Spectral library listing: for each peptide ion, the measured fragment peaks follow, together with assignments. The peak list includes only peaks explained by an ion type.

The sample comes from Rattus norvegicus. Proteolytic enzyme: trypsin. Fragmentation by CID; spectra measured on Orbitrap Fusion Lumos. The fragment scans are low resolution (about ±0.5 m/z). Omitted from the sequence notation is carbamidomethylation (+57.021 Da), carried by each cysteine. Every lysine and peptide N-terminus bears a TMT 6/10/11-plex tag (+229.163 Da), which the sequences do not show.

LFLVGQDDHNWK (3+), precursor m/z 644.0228
376.3 25 y1
407.4 18 y4++
464.9 17 y5++
562.4 47 y2
563.3 8 y2 isotope
603.4 7 b3
628.1 35 b9++
638.3 100 precursor-H2O+++
676.4 41 y3
677.4 9 y3 isotope
684.8 39 b10++
702.4 9 b4
778.1 13 b11++
794.6 6 y11++
887.5 26 b6
888.7 8 b6 isotope
1002.6 17 b7
1003.6 10 b7 isotope
1117.6 23 b8
1118.7 12 b8 isotope
Estimated probability: 99%

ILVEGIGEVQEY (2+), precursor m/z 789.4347
293.1 24 y2-H2O
439.1 18 y3
456.3 19 b2
684.6 23 b4
724.3 48 y6
854.5 94 b6
894.4 19 y8
1023.4 16 y9
1040.7 49 b8
1139.8 100 b9
1267.7 53 b10
Estimated probability: 99%

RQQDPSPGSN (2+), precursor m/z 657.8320
357.2 8 y4-NH3
374.2 23 y4
471.3 3 b6++
541.2 10 y6-NH3
558.2 43 y6
559.0 3 y6 isotope
591.8 6 b9++
642.5 4 b3
649.3 93 precursor-H2O++
740.4 3 b4-NH3
757.4 100 b4
924.5 3 b6-NH3
941.5 3 b6
Estimated probability: 99%